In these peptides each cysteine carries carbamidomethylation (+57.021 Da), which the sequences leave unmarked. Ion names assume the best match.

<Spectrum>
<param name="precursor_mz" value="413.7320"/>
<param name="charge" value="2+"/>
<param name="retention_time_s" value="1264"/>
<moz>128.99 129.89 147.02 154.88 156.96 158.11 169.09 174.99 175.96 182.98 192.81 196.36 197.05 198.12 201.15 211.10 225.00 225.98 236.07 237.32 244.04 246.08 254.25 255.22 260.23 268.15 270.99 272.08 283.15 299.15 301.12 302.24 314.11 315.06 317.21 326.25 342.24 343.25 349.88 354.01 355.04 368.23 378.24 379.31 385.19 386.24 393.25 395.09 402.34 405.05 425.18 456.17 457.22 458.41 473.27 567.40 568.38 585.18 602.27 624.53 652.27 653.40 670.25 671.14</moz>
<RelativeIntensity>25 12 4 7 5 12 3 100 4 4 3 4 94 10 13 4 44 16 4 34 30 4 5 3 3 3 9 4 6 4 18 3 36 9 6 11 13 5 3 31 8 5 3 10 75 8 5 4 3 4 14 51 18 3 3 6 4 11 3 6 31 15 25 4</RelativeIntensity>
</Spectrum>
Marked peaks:
y1	174.99
y4	473.27
y4++	237.32
y5	602.27
b2	225.00
b3	354.01
b4	425.18
b6	652.27
y1-H2O	156.96
y2-NH3	314.11
y5-NH3	585.18
a2	197.05
b3 M+1	355.04
b6 M+1	653.40
Best candidate: (-17.03)-QIEAARR
Posterior probability: 0.95
Alternatives: nothing close
Elemental formula: C34H59N13O11 | Calculated monoisotopic mass: 825.4457 Da | Source protein: Large ribosomal subunit protein uL16 (rplP, P0ADY9) | Protein positions: 45-51 | Order not fixed by the main ion series: Q1-I2, A5-R6

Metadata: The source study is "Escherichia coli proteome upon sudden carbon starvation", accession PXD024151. Derived from Escherichia coli. Conditions of this sample: material: cells. For digestion, trypsin was used. Precursors were fragmented using CID; instrument: LTQ Orbitrap Elite. Low-resolution MS/MS; allow 0.5 m/z on fragment masses.